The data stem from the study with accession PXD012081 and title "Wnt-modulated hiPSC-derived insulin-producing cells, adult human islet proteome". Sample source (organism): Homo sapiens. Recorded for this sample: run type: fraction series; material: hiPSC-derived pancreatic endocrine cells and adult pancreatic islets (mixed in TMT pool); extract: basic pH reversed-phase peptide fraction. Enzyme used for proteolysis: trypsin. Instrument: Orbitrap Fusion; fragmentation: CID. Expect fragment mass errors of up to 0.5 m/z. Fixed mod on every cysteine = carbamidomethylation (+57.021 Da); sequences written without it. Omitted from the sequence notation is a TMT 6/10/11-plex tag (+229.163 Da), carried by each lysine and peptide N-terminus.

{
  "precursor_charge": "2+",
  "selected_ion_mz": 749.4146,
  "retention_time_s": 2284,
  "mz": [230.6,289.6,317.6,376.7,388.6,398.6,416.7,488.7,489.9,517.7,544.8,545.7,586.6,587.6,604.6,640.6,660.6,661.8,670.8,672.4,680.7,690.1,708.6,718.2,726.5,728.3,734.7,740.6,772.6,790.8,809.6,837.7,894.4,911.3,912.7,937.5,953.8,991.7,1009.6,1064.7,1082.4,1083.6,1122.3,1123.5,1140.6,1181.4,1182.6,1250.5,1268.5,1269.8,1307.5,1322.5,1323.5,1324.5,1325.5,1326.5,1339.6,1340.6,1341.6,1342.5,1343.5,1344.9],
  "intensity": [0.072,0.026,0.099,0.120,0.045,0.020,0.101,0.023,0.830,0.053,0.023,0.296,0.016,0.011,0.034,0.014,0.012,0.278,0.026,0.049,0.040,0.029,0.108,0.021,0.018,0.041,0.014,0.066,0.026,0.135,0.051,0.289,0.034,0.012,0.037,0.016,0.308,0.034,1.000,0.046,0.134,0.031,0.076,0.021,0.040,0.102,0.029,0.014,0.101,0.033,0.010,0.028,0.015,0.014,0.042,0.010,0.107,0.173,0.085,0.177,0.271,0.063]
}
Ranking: {"SVEYEGDLK": 0.99}
PTMs: only the fixed ones
Theoretical neutral mass: 1496.8128 Da
Precursor error: +1.2 ppm
Matched intensity: 52%
Backbone bonds with an ion: 8 of 8
Protein match: TP53-binding protein 1 (TP53BP1, Q12888)
Species: Homo sapiens
Observed mass: 1496.815 Da
Order not fixed by the main ion series: none
Peaks accounted for: 289.6 (a1); 317.6 (b1); 376.7 (y1); 388.6 (a2); 416.7 (b2); 517.7 (a3); 545.7 (b3); 604.6 (y3); 661.8 (y4); 680.7 (a4); 708.6 (b4); 740.6 (precursor-H2O(2+)); 772.6 (y5-H2O); 790.8 (y5); 809.6 (a5); 837.7 (b5); 953.8 (y6); 991.7 (b7-H2O); 1009.6 (b7); 1064.7 (y7-H2O)